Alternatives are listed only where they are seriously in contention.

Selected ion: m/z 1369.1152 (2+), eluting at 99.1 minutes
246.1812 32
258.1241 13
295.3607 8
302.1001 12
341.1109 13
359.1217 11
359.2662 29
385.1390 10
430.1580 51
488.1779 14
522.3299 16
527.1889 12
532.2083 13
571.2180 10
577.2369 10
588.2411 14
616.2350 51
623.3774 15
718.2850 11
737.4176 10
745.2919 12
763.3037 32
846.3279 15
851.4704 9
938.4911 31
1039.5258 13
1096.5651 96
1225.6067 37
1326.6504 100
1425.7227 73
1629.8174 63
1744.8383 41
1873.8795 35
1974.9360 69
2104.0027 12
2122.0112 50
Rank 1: GADDAWFTEDGFVTEGTSNNTYIVK
Posterior probability: 99%
Modifications: none
Calculated monoisotopic mass: 2736.2191 Da
Error: -1.2 ppm
Backbone bonds with an ion: 18 of 24
Protein: Probable branched-chain-amino-acid aminotransferase (Pden_0798, A1B066)
Location: 168-192
Organism: Paracoccus denitrificans
Measured neutral mass: 2736.216 Da
Ion assignments:
246.1812 32 y2+
258.1241 13 internal-AW
295.3607 8 ?
302.1001 12 internal-ADD
341.1109 13 b4-H2O+
359.1217 11 b4+
359.2662 29 y3+
385.1390 10 ?
430.1580 51 b5+
488.1779 14 internal-DDAW
522.3299 16 y4+
527.1889 12 ?
532.2083 13 ?
571.2180 10 ?
577.2369 10 ?
588.2411 14 a6+
616.2350 51 b6+
623.3774 15 y5+
718.2850 11 ?
737.4176 10 y6+
745.2919 12 b7-H2O+
763.3037 32 b7+
846.3279 15 ?
851.4704 9 y7+
938.4911 31 y8+
1039.5258 13 ?
1096.5651 96 y10+
1225.6067 37 y11+
1326.6504 100 y12+
1425.7227 73 y13+
1629.8174 63 y15+
1744.8383 41 y16+
1873.8795 35 y17+
1974.9360 69 y18+
2104.0027 12 y19-H2O+
2122.0112 50 y19+

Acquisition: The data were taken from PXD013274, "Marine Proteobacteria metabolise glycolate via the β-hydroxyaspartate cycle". The specimen is from Paracoccus denitrificans PD1222. Conditions of this sample: strain: PD1222; material: cells; time: mid-exponential phase; extract: SDS lysate, tryptic peptides (SP3). The enzyme used for digestion was trypsin. Instrument for these spectra: Q Exactive.